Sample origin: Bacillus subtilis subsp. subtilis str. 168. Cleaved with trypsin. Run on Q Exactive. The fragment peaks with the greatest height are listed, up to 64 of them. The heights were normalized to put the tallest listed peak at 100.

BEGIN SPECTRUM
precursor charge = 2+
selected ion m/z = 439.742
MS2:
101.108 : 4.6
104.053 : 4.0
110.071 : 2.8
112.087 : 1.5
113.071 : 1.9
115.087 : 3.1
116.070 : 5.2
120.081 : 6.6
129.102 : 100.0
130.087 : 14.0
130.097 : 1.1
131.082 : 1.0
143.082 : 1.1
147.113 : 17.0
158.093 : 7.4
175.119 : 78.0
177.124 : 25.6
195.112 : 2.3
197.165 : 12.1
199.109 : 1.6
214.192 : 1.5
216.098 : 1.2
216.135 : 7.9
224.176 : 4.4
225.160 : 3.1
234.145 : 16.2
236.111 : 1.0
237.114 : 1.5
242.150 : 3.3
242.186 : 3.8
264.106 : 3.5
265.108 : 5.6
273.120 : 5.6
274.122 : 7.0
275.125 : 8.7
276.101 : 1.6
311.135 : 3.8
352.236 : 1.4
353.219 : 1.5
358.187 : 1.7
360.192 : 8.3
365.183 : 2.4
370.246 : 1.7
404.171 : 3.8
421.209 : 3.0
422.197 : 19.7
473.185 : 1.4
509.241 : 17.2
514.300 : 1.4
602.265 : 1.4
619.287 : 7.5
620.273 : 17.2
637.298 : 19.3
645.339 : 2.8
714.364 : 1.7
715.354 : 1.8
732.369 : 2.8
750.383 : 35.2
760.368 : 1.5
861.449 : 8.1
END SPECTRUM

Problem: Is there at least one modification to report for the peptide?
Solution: The answer is no.

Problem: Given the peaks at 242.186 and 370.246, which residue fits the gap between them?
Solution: Gap: 128.060 | Match: glutamine (Q) | Residue mass: 128.059

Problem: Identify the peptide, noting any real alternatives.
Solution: KLQSGMSK
Certainty: 0.99

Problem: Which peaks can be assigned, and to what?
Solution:
* 147.11 = y1
* 234.15 = y2
* 365.18 = y3
* 509.24 = y5
* 637.30 = y6
* 750.38 = y7
* 242.19 = b2
* 370.25 = b3
* 514.30 = b5
* 645.34 = b6
* 732.37 = b7
* 129.10 = y1-H2O
* 130.09 = y1-NH3
* 216.14 = y2-H2O
* 619.29 = y6-H2O
* 620.27 = y6-NH3
* 224.18 = b2-H2O
* 225.16 = b2-NH3
* 352.24 = b3-H2O
* 353.22 = b3-NH3
* 714.36 = b7-H2O
* 101.11 = a1
* 214.19 = a2
* 273.12 = internal QSG
* 276.10 = internal SGM
* 104.05 = imm. M

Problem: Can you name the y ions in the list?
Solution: y1, y2, y3, y5, y6 and y7.

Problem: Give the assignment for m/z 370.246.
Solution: Ion b3 is the peak at m/z 370.246: the first 3 residues (KLQ), charge 1+.

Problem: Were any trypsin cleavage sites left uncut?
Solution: 1; cleavage was missed after K1.

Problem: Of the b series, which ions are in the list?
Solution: b2, b3, b5, b6 and b7.